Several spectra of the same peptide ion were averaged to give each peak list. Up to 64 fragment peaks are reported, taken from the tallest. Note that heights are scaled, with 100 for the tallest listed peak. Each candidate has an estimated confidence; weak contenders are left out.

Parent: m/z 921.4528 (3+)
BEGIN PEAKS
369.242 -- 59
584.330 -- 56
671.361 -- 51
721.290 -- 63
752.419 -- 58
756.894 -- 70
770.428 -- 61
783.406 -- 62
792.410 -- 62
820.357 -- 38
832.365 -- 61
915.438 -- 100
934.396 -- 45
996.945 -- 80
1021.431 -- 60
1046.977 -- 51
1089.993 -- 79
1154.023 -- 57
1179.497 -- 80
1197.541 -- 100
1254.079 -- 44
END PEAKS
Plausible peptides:
* AALLSQSVSNKPSQTAGTSNVEEDSNK: 99%
Modifications: none | Chemical formula: C112H188N34O47 | Theoretical neutral mass: 2761.3366 Da | Matched intensity: 96% | Bond coverage: 13 of 26 | Order not shown by the fragments: A1-L3, S9-K11, P12-T15, G17-T18, E22-K27
Ions assigned: {"b4": 369.242, "b6": 584.330, "b7": 671.361, "y6": 721.290, "b8-H2O": 752.419, "b15++": 756.894, "b8": 770.428, "b16-H2O++": 783.406, "b16++": 792.410, "y7": 820.357, "y16++": 832.365, "prec-H2O+++": 915.438, "y8": 934.396, "y19++": 996.945, "y9": 1021.431, "y21++": 1089.993, "y22++": 1154.023, "y11": 1179.497, "y23++": 1197.541, "y24++": 1254.079}

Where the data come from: The sample derives from Zea mays. The fragments were produced by CID.